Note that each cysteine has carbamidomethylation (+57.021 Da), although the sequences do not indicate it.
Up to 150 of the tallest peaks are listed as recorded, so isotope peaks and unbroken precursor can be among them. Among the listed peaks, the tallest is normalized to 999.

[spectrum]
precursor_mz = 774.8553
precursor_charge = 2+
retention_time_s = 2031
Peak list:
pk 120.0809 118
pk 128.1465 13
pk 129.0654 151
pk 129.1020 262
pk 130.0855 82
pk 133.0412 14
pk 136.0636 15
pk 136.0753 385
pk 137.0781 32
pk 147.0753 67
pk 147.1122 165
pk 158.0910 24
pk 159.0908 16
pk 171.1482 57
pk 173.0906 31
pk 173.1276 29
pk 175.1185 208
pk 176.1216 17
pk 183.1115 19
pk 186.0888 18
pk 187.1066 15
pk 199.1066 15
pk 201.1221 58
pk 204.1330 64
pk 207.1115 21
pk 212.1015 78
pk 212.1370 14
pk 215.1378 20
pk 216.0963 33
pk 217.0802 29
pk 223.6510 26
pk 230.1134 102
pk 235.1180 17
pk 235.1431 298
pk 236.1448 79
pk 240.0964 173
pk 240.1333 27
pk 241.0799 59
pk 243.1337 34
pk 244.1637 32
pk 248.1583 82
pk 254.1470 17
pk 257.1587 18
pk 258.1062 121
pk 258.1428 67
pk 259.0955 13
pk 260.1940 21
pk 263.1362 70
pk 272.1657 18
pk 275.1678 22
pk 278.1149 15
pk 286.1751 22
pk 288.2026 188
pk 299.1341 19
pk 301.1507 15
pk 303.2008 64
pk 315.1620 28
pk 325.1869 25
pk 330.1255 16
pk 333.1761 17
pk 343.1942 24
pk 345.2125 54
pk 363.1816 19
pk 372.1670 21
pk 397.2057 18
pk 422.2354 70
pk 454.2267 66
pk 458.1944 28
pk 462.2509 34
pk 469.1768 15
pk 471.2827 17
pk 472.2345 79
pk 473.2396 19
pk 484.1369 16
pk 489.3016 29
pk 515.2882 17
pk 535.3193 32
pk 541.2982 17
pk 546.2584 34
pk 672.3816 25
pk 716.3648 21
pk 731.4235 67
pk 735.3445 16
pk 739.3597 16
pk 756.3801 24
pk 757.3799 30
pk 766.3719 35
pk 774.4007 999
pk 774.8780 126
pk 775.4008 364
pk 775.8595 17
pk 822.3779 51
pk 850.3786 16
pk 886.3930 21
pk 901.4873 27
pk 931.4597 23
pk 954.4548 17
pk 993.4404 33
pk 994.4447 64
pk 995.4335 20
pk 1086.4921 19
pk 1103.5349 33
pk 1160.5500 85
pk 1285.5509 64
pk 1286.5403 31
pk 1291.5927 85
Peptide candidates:
1) EQMGSDQTHLFQK (prob. 0.99)
Modified residues: none
Elemental formula: C65H101N19O23S
Error: -5.0 ppm
Intensity explained: 23%
Cleavages seen: 9 of 12
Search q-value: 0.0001
Protein match: Late secretory pathway protein AVL9 homolog (Avl9, Q80U56)
Location: 349-361
Organism: Mus musculus
Stretches of unproven order: E1-Q2, S5-D6, Q7-T8
Fragment matches: 147.11 -> y1, 275.17 -> y2, 422.24 -> y3, 535.32 -> y4, 672.38 -> y5, 901.49 -> y7, 1103.53 -> y9, 1160.55 -> y10, 1291.59 -> y11, 258.11 -> b2, 129.10 -> y1-H2O, 130.09 -> y1-NH3, 257.16 -> y2-H2O, 258.14 -> y2-NH3, 1086.49 -> y9-NH3, 240.10 -> b2-H2O, 241.08 -> b2-NH3, 230.11 -> a2, 120.08 -> Imm-F

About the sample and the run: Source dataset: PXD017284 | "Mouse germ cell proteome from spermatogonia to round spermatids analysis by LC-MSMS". Sample origin: Mus musculus. Conditions of this sample: material: male germ cells; fraction: fraction 1. Proteins were subjected to digestion with trypsin. Data were collected with HCD fragmentation on Q Exactive HF.